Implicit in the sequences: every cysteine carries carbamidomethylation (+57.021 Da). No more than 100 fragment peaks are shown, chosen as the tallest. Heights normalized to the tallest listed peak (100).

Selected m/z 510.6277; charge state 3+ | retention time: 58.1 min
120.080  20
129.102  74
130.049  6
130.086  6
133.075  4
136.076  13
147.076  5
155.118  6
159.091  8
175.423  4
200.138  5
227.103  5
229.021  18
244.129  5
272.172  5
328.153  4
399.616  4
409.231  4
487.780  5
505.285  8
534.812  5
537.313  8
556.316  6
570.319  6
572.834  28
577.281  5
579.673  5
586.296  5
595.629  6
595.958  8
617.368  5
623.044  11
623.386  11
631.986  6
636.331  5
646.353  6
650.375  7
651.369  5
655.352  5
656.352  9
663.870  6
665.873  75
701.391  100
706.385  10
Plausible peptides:
* KAWAVARLSQRFP: 0.90
Modifications: none | Elemental formula: C71H112N22O16 | Error: -0.9 ppm | Matched intensity: 46% | Bonds covered: 5 of 12 | Protein match: Albumin (ALB, P02768)
Explained peaks:
701.391 → y12++
665.873 → y11++
572.834 → y10++
120.080 → imm(F)
159.091 → imm(W)
537.313 → y9++
556.316 → b5
200.138 → b2
487.780 → y8++

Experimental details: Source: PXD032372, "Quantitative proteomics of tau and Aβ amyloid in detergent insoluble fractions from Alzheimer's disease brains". The sample material stems from Homo sapiens. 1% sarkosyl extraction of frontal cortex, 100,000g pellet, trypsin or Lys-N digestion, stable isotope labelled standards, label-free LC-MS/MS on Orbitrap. The sample: material: frontal cortex; clinical group: Alzheimer's disease. Proteins were cut into peptides with Lys-N. How were the spectra acquired? On Orbitrap Eclipse, using HCD.